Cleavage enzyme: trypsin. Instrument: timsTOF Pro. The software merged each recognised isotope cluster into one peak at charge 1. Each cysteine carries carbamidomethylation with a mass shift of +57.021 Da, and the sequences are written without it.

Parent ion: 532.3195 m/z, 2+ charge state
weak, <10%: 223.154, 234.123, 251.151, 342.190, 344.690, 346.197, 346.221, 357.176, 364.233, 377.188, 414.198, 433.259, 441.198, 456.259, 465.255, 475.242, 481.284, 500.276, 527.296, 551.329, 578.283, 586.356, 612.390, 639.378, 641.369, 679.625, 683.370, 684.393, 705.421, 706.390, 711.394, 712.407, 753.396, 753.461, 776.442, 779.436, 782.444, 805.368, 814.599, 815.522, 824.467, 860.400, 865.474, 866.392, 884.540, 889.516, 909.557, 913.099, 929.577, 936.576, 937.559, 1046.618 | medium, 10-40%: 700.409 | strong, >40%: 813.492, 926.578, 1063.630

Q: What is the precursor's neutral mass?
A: 1062.624 Da [(m/z − 1.00728) × 2].

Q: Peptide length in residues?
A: Residues: 9.

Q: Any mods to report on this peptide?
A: None.

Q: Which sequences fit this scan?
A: HLLNLNAIR, probability 99%

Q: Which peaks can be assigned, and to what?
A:
mz,ion
700.41,y_6
813.49,y_7
926.58,y_8
251.15,b_2
364.23,b_3
776.44,b_7
889.52,b_8
456.26,y_4-NH3
342.19,y_6-NH3^2
909.56,y_8-NH3
346.22,b_3-H2O
344.69,b_6-NH3^2
223.15,a_2
1063.63,p

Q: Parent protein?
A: Dynein regulatory complex subunit 3 (Drc3, Q9D5E4), residues 331 to 339.

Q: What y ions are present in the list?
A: y6, y7 and y8.